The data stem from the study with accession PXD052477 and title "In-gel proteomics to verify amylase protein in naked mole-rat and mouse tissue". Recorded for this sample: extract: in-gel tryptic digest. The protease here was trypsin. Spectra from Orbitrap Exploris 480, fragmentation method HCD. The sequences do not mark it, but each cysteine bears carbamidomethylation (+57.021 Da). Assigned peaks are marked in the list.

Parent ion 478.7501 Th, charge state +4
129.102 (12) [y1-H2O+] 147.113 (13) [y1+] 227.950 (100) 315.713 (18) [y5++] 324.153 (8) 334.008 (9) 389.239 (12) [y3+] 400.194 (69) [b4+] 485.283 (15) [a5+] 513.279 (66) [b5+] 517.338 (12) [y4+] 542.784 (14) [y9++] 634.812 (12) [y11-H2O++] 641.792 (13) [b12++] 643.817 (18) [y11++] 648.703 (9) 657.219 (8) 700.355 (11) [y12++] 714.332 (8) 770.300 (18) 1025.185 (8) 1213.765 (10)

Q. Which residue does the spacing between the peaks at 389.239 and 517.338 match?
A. Subtraction gives 128.099, which matches the residue mass of lysine (K) (128.095).

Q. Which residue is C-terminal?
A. Lysine (K)

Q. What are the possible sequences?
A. RGGELLDSSHDDIKLEK
P(correct): 99%
Also possible: nothing close

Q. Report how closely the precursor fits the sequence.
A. The theoretical value, m/z 478.7497, yields a relative error of +0.8 ppm.